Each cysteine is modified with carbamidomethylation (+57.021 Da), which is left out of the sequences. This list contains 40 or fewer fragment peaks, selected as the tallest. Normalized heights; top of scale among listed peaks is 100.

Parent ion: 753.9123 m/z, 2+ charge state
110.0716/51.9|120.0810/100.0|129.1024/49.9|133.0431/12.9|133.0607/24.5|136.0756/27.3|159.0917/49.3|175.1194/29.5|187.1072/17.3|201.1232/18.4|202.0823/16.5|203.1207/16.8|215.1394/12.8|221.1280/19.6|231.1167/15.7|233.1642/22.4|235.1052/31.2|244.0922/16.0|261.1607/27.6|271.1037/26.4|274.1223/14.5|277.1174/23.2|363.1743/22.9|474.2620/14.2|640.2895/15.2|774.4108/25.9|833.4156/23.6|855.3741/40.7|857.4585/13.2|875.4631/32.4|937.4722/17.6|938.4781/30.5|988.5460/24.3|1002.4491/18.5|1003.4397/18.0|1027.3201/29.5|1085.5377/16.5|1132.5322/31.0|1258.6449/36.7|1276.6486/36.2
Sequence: GALKEAGFTLSNSVL [0.80]
Observed mass: 1505.810 Da
Annotated peaks:
774.4108 → b8
875.4631 → b9
988.5460 → b10
1276.6486 → b13
857.4585 → b9-H2O
1258.6449 → b13-H2O
120.0810 → imm F

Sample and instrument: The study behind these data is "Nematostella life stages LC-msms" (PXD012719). Sample: Nematostella vectensis. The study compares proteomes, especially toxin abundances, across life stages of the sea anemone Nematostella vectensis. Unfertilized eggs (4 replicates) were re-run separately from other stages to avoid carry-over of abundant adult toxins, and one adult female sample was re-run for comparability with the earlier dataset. The proteins were cleaved with trypsin. The instrument in this experiment was Q Exactive. Peaks come from MaxQuant's processed lists, in which most multiply charged fragments are given as 1+.